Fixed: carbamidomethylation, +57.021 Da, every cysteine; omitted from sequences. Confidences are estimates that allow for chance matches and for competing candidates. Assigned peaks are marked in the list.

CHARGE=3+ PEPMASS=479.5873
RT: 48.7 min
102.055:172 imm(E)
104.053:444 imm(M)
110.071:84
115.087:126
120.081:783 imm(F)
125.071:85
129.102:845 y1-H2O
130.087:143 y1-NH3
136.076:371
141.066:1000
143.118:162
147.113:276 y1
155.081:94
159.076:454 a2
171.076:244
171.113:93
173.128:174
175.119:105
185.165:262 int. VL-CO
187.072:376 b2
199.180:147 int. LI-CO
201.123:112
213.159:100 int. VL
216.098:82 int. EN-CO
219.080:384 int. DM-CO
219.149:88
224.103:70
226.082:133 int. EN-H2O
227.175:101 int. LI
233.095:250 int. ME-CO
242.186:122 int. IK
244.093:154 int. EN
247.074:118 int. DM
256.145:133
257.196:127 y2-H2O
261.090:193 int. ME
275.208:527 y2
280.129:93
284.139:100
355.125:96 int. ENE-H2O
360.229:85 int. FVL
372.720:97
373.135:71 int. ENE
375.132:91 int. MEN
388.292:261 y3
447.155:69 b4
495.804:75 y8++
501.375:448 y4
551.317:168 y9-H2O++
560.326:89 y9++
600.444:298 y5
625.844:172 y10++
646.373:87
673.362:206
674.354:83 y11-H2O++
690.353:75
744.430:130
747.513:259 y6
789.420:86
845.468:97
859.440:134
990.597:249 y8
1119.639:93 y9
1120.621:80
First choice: ADMENEFVLIKK, confident
Elemental formula: C64H105N15O20S; Monoisotopic mass: 1435.7381 Da; Error: +1.4 ppm; Species: Felis catus; Precursor neutral mass: 1435.740 Da

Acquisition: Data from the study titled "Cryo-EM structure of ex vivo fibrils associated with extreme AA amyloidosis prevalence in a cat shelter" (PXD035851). The sample under study is from Felis catus. Protease used: trypsin. Acquired on Q Exactive with HCD.